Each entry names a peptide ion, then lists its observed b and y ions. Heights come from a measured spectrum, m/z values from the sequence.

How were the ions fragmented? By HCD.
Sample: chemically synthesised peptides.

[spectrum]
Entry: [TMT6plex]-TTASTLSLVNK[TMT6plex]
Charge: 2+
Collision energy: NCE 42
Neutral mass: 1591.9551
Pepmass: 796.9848
M/Z,relative abundance %,Ion
331.218,65.0,b1+
376.276,100.0,y1+
432.266,60.0,b2+
490.319,69.0,y2+
503.303,49.0,b3+
589.387,31.0,y3+
590.335,46.0,b4+
691.382,53.0,b5+
702.471,13.0,y4+
789.503,20.0,y5+
804.466,29.0,b6+
891.498,46.0,b7+
902.587,6.0,y6+
1003.635,4.0,y7+
1004.583,9.0,b8+
1090.667,3.0,y8+
1103.651,4.0,b9+
1161.704,2.0,y9+
1217.694,2.0,b10+
1262.752,2.0,y10+

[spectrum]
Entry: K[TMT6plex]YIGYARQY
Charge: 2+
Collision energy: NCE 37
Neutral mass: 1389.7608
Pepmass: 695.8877
M/Z,relative abundance %,Ion
182.081,7.0,y1+
310.140,11.0,y2+
346.221,5.0,b4++
463.271,4.0,b6++
466.241,11.0,y3+
521.328,81.0,b2+
537.278,13.0,y4+
541.321,70.0,b7++
605.351,10.0,b8++
634.413,55.0,b3+
691.434,100.0,b4+
700.341,6.0,y5+
757.363,27.0,y6+
854.497,54.0,b5+
870.447,28.0,y7+
925.534,55.0,b6+
1033.510,16.0,y8+

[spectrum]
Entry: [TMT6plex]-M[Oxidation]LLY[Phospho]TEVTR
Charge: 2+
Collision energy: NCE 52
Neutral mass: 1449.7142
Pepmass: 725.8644
M/Z,relative abundance %,Ion
175.119,100.0,y1+
276.167,30.0,y2+
375.235,31.0,y3+
377.206,16.0,b1+
490.290,11.0,b2+
504.278,24.0,y4+
603.374,5.0,b3+
605.325,5.0,y5+
848.355,3.0,y6+
961.439,2.0,y7+

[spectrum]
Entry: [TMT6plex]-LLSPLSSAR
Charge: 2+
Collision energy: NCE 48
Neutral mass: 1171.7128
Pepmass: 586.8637
M/Z,relative abundance %,Ion
175.119,100.0,y1+
246.156,16.0,y2+
333.188,11.0,y3+
343.254,90.0,b1+
359.198,1.0,y7++
420.220,12.0,y4+
456.338,43.0,b2+
533.304,3.0,y5+
543.370,76.0,b3+
630.357,16.0,y6+
640.423,1.0,b4+
717.389,10.0,y7+
753.507,6.0,b5+
830.473,11.0,y8+
840.539,3.0,b6+

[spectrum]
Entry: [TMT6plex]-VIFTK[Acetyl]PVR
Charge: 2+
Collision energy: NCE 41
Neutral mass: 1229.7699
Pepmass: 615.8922
M/Z,relative abundance %,Ion
175.119,97.0,y1+
274.187,3.0,y2+
329.239,100.0,b1+
371.240,36.0,y3+
430.776,2.0,b5++
442.323,61.0,b2+
541.346,16.0,y4+
589.391,36.0,b3+
642.393,18.0,y5+
690.439,36.0,b4+
789.462,26.0,y6+
860.544,22.0,b5+
902.546,46.0,y7+